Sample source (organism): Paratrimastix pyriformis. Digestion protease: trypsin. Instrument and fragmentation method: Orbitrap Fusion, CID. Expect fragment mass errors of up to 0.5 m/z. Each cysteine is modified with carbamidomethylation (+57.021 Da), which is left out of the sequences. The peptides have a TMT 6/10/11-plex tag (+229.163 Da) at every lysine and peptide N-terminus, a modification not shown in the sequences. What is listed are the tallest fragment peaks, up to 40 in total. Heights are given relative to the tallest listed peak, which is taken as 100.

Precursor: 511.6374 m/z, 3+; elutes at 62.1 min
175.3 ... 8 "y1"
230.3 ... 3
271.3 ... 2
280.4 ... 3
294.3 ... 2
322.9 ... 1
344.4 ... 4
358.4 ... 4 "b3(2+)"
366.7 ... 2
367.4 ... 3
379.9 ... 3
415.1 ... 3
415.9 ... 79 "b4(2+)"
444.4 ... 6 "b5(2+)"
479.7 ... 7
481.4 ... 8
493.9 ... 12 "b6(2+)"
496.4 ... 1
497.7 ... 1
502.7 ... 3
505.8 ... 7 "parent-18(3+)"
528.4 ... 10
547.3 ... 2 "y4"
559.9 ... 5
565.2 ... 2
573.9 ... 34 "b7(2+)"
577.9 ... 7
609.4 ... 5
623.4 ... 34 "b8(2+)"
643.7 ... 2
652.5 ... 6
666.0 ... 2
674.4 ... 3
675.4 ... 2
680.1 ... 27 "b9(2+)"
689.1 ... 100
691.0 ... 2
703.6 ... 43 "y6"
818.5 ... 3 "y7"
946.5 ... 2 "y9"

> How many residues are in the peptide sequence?
10 residues long.

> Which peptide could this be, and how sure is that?
  KGADGVCVLR | 99%

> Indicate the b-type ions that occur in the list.
b3, b4, b5, b6, b7, b8 and b9.

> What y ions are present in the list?
y1, y4, y6, y7 and y9.